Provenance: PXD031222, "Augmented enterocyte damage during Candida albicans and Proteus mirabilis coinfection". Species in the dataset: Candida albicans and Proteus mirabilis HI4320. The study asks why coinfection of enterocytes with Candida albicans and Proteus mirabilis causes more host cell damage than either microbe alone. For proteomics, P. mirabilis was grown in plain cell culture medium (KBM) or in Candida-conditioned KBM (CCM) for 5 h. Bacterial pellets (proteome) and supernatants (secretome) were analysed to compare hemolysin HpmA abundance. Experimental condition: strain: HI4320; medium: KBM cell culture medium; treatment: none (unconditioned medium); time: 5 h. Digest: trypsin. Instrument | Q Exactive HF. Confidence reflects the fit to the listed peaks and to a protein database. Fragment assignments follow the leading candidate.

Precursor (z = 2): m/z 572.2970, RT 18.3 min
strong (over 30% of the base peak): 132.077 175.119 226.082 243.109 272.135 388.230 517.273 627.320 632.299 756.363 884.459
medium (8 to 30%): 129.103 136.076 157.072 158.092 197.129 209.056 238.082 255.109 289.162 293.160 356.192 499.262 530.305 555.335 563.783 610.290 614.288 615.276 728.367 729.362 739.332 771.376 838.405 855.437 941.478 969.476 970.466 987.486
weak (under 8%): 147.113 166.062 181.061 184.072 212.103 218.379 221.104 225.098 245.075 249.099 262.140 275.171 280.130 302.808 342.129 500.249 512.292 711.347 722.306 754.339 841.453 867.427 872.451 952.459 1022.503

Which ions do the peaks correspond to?
175.12 y1 +R; 289.16 y2 +N; 388.23 y3 +V; 517.27 y4 +E; 632.30 y5 +D; 243.11 b2 +NQ; 356.19 b3 +L; 512.29 b4 +R; 627.32 b5 +D; 756.36 b6 +E; 855.44 b7 +V; 969.48 b8 +N; 158.09 y1-NH3; 272.14 y2-NH3; 499.26 y4-H2O; 500.25 y4-NH3; 614.29 y5-H2O; 615.28 y5-NH3; 771.38 y6-NH3; 884.46 y7-NH3; 225.10 b2-H2O; 226.08 b2-NH3; 610.29 b5-NH3; 739.33 b6-NH3; 838.41 b7-NH3; 728.37 a6; 941.48 a8; 563.78 p-NH3++; 245.08 internal DE

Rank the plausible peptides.
NQLRDEVNR - very high

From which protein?
RNA polymerase-binding transcription factor DksA (dksA, B4EUD7, Proteus mirabilis), residues 49 to 57.

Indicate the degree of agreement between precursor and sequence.
Since the calculated m/z is 572.2969, the error works out to +0.2 ppm.

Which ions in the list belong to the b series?
b2, b3, b4, b5, b6, b7 and b8.

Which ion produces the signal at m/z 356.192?
Assignment for m/z 356.192: b3, i.e. the first 3 residues (NQL), charge 1+.